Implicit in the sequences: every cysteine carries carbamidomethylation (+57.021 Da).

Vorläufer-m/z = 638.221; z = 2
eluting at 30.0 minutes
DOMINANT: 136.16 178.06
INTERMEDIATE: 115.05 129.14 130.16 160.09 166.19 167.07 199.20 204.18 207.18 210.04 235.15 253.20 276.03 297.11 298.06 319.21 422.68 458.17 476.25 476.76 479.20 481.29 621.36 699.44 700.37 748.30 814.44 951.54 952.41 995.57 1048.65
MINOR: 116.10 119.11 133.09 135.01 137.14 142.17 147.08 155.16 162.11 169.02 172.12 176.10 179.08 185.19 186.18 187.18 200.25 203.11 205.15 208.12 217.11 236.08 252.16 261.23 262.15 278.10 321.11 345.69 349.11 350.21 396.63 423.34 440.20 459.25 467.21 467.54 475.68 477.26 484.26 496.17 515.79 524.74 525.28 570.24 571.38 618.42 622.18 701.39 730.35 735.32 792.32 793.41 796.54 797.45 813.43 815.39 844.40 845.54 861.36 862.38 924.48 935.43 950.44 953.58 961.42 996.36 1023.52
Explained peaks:
- Imm-Y, 136.16
- y2-H2O, 235.15
- y2, 253.20
- b2, 298.06
- b3-H2O, 440.20
- b3, 458.17
- b3 M+1, 459.25
- b7^2, 476.76
- y4, 484.26
- b4, 621.36
- b4 M+1, 622.18
- b5, 735.32
- b6, 792.32
- b7, 952.41
- b7 M+1, 953.58
- y8-NH3, 961.42
- b8, 1023.52
Putative peptide: HCCYNGCAYA
Certainty: 99%
PTMs: only the fixed ones | Explained intensity: 29% | Bond coverage: 7 of 9 | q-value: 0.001 | Measured neutral mass: 1274.427 Da | Order taken from the database: H1-C2, Y9-A10

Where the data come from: The digest was prepared with trypsin. Fragmented by HCD. Fragment m/z values are accurate only to about 0.5.